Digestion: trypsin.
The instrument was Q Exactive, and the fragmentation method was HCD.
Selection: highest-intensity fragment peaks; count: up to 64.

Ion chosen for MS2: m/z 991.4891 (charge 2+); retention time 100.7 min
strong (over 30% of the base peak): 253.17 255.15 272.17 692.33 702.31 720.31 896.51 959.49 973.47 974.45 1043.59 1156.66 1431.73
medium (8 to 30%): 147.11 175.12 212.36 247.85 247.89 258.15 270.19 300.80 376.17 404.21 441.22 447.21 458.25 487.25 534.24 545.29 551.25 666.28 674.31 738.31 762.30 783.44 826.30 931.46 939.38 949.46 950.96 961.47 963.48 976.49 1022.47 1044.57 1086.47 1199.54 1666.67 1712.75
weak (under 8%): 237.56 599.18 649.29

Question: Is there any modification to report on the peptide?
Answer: Yes - carbamidomethylation on C11 and oxidation on M13.

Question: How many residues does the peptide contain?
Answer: It contains 16 residues.

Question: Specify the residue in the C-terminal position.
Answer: K, that is, lysine.

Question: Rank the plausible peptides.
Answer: IRPESSILFLC[Carbamidomethyl]DM[Oxidation]QEK
Confidence: 99%

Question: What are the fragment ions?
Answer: 147.11 y1, 253.17 b2-NH3, 258.15 y2-H2O, 270.19 b2, 404.21 y3, 487.25 y4-CH4SO, 551.25 y4, 666.28 y5, 762.30 y6-CH4SO, 783.44 b7, 826.30 y6, 896.51 b8, 939.38 y7, 959.49 p-CH4SO++, 1043.59 b9, 1086.47 y8, 1156.66 b10, 1199.54 y9, 1431.73 b12, 1712.75 y14

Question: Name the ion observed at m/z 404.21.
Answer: m/z 404.21 is identified as y3, representing the last 3 residues (QEK), charge 1+.

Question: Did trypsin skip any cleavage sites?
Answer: The peptide contains none.

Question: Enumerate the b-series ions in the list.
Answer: b2, b7, b8, b9, b10 and b12.

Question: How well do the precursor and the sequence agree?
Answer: Computed m/z 991.4897, giving -0.6 ppm error.